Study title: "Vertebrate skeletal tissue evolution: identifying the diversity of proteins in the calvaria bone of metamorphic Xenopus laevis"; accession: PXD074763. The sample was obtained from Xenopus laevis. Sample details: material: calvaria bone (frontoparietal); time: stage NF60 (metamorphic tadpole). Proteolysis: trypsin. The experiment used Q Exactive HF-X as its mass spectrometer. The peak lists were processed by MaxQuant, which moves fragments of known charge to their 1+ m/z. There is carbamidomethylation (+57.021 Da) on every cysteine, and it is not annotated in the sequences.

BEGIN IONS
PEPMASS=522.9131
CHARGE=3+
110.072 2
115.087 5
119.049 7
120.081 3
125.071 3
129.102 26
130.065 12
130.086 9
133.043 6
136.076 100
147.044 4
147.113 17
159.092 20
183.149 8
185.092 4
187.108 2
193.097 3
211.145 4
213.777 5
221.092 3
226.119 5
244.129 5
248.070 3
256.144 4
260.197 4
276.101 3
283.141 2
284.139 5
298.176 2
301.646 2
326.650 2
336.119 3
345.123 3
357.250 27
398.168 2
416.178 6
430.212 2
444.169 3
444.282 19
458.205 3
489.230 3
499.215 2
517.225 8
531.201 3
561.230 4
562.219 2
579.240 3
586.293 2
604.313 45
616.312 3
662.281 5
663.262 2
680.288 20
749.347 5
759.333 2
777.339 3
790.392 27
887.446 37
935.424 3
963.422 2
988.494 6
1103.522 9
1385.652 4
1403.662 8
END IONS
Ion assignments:
147.113 y1 +K
260.197 y2 +I
357.250 y3 +P
444.282 y4 +S
604.313 y5 +C
790.392 y6 +W
887.446 y7 +P
988.494 y8 +T
1103.522 y9 +D
616.312 y10++ +K
1403.662 y12 +GD
221.092 b2 +YG
336.119 b3 +D
579.240 b5 +KD
680.288 b6 +T
777.339 b7 +P
963.422 b8 +W
129.102 y1-H2O
130.086 y1-NH3
1385.652 y12-H2O
561.230 b5-H2O
662.281 b6-H2O
663.262 b6-NH3
759.333 b7-H2O
193.097 a2
749.347 a7
935.424 a8
183.149 PI-CO internal
185.092 SP internal
211.145 PI internal
244.129 DK internal
248.070 CS internal
256.144 PW-CO internal
284.139 PW internal
298.176 SPI internal
345.123 CSP internal
416.178 GDKD internal
444.169 PWC internal
458.205 CSPI internal
531.201 PWCS internal
133.043 imm(C(cam))
136.076 imm(Y)
159.092 imm(W)
Top hit: YGDKDTPWCSPIK (0.99)
Modified residues: only the fixed ones | Formula: C70H103N17O22S | Matched intensity: 86% | Backbone bonds with an ion: 12 of 12 | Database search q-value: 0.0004 | Precursor neutral mass: 1565.717 Da